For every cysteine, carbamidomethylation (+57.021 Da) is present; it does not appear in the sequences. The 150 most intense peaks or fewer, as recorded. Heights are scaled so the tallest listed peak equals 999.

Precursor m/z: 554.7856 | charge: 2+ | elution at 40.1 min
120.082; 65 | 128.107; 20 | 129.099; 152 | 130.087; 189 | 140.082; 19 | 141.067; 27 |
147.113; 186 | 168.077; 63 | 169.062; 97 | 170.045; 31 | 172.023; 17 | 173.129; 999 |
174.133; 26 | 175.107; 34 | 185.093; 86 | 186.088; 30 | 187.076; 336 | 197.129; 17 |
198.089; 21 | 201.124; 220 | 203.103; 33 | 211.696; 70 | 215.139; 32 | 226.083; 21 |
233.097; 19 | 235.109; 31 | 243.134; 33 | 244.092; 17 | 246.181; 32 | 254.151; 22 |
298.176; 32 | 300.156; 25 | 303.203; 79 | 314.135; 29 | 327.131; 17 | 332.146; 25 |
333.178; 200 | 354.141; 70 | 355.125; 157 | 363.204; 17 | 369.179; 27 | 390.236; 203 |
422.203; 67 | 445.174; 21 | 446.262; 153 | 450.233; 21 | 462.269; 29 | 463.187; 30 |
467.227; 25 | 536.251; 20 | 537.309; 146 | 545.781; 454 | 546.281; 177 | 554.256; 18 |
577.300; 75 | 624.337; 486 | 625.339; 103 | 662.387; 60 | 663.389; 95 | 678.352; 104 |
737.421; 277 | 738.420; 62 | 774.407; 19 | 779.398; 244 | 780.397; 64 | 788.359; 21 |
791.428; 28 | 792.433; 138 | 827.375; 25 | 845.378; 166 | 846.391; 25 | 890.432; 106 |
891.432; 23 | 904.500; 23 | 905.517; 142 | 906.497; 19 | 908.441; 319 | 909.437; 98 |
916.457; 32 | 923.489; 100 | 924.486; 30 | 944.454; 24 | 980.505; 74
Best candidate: QGGELSFSGVK, almost certain, 99%
Molecular formula: C48H77N13O17
Monoisotopic mass: 1107.5560 Da
Error: +0.5 ppm
Share of listed intensity explained: 57%
Bonds covered: 9 of 10
From protein: DUF945 domain-containing protein (BruAb1_0769, Q57DZ7)
Organism: Brucella abortus
Observed mass: 1107.557 Da
Peaks accounted for:
120.082 imm. F
130.087 y1-NH3+
147.113 y1+
168.077 b2-H2O+
169.062 b2-NH3+
173.129 LS-CO internal
174.133 LS-CO internal isotope
186.088 b2+
201.124 LS internal
215.139 EL-CO internal
226.083 b3-NH3+
235.109 SF internal
243.134 EL internal
244.092 GGE internal
246.181 y2+
300.156 GEL internal
303.203 y3+
354.141 b4-H2O+
355.125 b4-NH3+
390.236 y4+
467.227 b5-H2O+
537.309 y5+
545.781 precursor-H2O++
624.337 y6+
625.339 y6+ isotope
737.421 y7+
738.420 y7+ isotope
788.359 b8-H2O+
845.378 b9-H2O+
923.489 y9+
924.486 y9+ isotope
944.454 b10-H2O+
980.505 y10+
Probable second peptide in the scan: TTLETVSSLR, charge 2, m/z 553.81; its peaks: b2+ 203.103, y4+ 462.269, b5+ 546.281, y6+ 662.387, y7+ 791.428

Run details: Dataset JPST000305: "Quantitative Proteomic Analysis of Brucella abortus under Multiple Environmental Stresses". The biological source of the sample is Brucella abortus. Experimental condition: strain: 104-M; material: cells. Proteolysis: trypsin. The measurements were made on Q Exactive.